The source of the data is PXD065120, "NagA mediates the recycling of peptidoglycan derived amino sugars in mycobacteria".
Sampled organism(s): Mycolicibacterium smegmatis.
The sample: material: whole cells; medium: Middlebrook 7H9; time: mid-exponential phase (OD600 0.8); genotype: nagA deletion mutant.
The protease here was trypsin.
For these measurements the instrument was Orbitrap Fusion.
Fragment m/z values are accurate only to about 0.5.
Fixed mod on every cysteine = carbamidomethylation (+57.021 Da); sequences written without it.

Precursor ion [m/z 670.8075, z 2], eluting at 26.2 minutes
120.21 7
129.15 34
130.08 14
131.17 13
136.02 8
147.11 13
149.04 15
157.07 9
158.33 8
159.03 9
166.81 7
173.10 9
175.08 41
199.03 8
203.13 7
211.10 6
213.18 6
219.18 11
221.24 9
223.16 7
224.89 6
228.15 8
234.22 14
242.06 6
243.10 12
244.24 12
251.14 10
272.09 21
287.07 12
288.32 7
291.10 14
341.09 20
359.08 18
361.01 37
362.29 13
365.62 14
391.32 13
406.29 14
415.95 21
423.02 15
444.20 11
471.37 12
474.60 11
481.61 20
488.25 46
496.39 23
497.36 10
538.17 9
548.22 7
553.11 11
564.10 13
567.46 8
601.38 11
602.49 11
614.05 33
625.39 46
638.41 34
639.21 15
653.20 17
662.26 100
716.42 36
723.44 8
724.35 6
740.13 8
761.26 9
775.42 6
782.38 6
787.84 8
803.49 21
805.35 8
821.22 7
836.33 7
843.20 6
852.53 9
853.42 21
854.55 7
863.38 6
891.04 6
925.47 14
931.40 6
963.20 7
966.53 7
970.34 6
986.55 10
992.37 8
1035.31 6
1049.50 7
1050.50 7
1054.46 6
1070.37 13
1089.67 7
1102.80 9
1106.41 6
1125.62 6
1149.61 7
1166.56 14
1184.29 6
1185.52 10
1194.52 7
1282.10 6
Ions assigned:
ion	m/z
y1	175.08
y4	538.17
y5	625.39
y6	740.13
y7	853.42
b2	272.09
b4	488.25
b5	601.38
b6	716.42
b7	803.49
b8	966.53
b10	1166.56
y1-H2O	157.07
y2-NH3	287.07
y7-NH3	836.33
b4-NH3	471.37
b10-NH3	1149.61
a1	129.15
a7	775.42
precursor-H2O++	662.26
immonium Y	136.02
y7 isotope	854.55
Best candidate: RDTDIDSYAER - 99%
Mods: none
Chemical formula: C54H85N17O23
Error: +0.0 ppm
Matched intensity: 36%
Bonds covered: 7 of 10
From protein: Amidohydrolase 3 (MSMEG_0263, A0QP40)
Protein's organism: Mycolicibacterium smegmatis